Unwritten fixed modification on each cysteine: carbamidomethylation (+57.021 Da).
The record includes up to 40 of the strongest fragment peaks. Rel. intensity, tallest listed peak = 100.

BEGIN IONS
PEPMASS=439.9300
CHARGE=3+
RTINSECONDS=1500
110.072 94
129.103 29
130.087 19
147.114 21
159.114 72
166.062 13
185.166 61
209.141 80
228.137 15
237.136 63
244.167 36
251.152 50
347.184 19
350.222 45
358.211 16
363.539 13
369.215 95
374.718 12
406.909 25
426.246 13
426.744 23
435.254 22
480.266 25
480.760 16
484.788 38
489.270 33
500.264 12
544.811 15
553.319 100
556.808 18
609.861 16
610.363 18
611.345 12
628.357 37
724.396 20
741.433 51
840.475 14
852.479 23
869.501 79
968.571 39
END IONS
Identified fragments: 110.072: imm. H; 129.103: y1-H2O; 130.087: y1-NH3; 147.114: y1; 185.166: a2; 209.141: HV-CO internal; 228.137: VQ internal; 237.136: HV internal; 251.152: LH internal; 350.222: b3; 358.211: y3; 369.215: y9^3+; 406.909: y10^3+; 426.744: y7-NH3^2+; 435.254: y7^2+; 484.788: y8^2+; 544.811: y9-NH3^2+; 553.319: y9^2+; 609.861: y10^2+; 610.363: y10^2+ isotope; 628.357: y5; 852.479: y7-NH3; 869.501: y7; 968.571: y8
Candidate: VLHVQLNRPNK (90%)
Elemental formula: C58H100N20O15
Calculated mass: 1316.7677 Da
Precursor error: +0.4 ppm
Protein: Delta(3,5)-Delta(2,4)-dienoyl-CoA isomerase, mitochondrial (ECH1, Q13011)
Residues: 67-77
Protein's organism: Homo sapiens
Order not fixed by the main ion series: Q5-L6, N7-R8, P9-N10

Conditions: Sampled organism(s): Homo sapiens. Fragmentation mode: HCD.